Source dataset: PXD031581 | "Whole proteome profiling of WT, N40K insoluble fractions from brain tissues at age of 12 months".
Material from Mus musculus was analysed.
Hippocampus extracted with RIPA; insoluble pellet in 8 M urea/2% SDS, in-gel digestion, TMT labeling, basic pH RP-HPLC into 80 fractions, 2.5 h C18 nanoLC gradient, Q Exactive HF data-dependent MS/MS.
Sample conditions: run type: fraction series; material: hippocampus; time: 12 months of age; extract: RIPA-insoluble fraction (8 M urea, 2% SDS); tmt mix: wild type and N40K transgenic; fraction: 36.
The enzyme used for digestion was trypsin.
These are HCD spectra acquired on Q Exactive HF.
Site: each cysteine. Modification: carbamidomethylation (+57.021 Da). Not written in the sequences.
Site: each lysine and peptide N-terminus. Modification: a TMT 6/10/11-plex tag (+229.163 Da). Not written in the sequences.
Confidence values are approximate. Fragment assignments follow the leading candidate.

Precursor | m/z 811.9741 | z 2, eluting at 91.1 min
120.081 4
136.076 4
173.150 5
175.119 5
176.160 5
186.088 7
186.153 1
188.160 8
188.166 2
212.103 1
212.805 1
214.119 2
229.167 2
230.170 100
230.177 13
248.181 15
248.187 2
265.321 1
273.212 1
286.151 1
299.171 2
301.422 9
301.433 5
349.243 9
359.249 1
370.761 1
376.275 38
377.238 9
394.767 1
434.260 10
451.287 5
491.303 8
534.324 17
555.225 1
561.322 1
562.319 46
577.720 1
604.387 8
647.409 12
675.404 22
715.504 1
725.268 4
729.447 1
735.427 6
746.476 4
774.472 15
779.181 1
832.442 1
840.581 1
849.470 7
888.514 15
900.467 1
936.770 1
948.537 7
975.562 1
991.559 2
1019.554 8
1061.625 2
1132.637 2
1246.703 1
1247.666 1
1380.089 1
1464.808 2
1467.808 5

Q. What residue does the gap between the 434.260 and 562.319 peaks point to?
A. A gap of 128.059 fits glutamine (Q), residue mass 128.059.

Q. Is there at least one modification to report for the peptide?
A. No.

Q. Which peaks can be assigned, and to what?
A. 120.08 is imm(F); 186.09 is internal-GQ; 214.12 is internal-VN; 230.17 is cleaved tag; 299.17 is internal-GQI; 349.24 is a1; 359.25 is y1-NH3; 376.28 is y1; 377.24 is b1; 434.26 is b2; 491.30 is y2; 534.32 is a3; 562.32 is b3; 604.39 is y3; 647.41 is a4; 675.40 is b4; 735.43 is y4; 746.48 is a5; 774.47 is b5; 832.44 is y5-NH3; 849.47 is y5; 888.51 is b6; 948.54 is y6; 991.56 is a7; 1019.55 is b7; 1061.63 is y7; 1132.64 is b8; 1246.70 is y9; 1247.67 is b9

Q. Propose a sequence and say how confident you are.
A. FGQIVNMLDK
Conf.: very strong

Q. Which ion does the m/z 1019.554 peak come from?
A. m/z 1019.554 is due to b7, that is, the first 7 residues (FGQIVNM), charge 1+.

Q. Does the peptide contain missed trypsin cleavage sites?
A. Zero missed sites.